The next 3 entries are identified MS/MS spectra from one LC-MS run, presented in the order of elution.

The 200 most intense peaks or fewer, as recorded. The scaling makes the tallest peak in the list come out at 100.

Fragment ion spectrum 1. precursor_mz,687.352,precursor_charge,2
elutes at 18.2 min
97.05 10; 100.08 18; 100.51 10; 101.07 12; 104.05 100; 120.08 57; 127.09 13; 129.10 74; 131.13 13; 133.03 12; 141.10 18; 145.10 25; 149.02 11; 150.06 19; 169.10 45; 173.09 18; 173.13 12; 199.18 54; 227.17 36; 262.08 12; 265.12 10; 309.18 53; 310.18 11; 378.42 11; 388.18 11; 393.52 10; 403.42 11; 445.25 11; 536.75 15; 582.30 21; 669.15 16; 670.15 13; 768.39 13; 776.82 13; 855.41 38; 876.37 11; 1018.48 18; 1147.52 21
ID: LLEYSWHGNVR, near certain, 99%
Modifications: none
Share of listed intensity explained: 24%
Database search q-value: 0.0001
Protein's organism: Helicobacter pylori
Ions assigned: 199.18 [a_2], 227.17 [b_2], 445.25 [y_4], 582.30 [y_5], 768.39 [y_6], 855.41 [y_7], 1018.48 [y_8], 1147.52 [y_9]

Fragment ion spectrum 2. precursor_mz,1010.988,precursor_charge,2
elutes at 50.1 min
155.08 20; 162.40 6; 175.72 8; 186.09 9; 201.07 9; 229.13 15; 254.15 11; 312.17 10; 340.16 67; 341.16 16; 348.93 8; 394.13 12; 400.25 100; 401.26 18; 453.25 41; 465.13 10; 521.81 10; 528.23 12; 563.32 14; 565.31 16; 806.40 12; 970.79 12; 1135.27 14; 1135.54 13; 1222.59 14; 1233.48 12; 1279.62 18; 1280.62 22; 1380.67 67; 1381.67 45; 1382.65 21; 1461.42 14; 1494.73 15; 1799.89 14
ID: GMPGGQITGSSEIENYPGVK, very likely, 90%
Modifications: none
Share of listed intensity explained: 65%
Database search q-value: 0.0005
Protein's organism: Helicobacter pylori
Ions assigned: 254.15 [internal PGV], 340.16 [internal PGGQ], 341.16 [internal PGGQ isotope], 400.25 [y_4], 401.26 [y_4 isotope], 453.25 [internal PGGQI], 528.23 [b_6], 563.32 [y_5], 806.40 [y_7], 1222.59 [y_11], 1279.62 [y_12], 1280.62 [y_12 isotope], 1380.67 [y_13], 1381.67 [y_13 isotope]

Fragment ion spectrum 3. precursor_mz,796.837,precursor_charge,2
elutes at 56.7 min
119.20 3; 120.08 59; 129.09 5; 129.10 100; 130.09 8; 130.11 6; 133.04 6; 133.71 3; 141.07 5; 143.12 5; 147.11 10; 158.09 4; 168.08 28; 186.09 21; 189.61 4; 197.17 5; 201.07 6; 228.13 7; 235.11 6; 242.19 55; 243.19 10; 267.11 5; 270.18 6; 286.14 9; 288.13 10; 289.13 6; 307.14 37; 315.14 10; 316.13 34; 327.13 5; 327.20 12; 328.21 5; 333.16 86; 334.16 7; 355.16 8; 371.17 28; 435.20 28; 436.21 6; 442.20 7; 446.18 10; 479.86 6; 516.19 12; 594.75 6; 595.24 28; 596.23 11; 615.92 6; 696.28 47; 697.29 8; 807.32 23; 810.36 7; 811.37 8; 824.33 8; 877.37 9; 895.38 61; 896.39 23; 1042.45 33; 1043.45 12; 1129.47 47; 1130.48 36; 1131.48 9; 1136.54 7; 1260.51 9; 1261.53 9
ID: QGFMSFAQTC(cam)GAC(cam)K, near certain, 99%
Modifications: carbamidomethylation on C10 and carbamidomethylation on C13
Share of listed intensity explained: 73%
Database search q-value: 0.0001
Protein's organism: Helicobacter pylori
Ions assigned: 120.08 [Imm-F], 129.10 [y_1-H2O], 130.09 [y_1-NH3], 130.11 [y_1-H2O isotope], 133.04 [Imm-C(cam)], 147.11 [y_1], 158.09 [a_2], 168.08 [b_2-H2O], 186.09 [b_2], 235.11 [internal SF], 289.13 [y_2-H2O], 307.14 [y_2], 315.14 [b_3-H2O], 316.13 [b_3-NH3], 333.16 [b_3], 334.16 [b_3 isotope], 435.20 [y_4], 436.21 [y_4 isotope], 446.18 [b_4-H2O], 595.24 [y_5], 596.23 [y_5 isotope], 696.28 [y_6], 697.29 [y_6 isotope], 807.32 [y_7-NH3], 824.33 [y_7], 877.37 [y_8-H2O], 895.38 [y_8], 896.39 [y_8 isotope], 1042.45 [y_9], 1043.45 [y_9 isotope], 1129.47 [y_10], 1260.51 [y_11], 1261.53 [y_11 isotope]

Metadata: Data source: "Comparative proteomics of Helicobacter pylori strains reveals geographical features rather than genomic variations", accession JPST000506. Sample conditions: organism: Helicobacter pylori. The sample was digested using trypsin.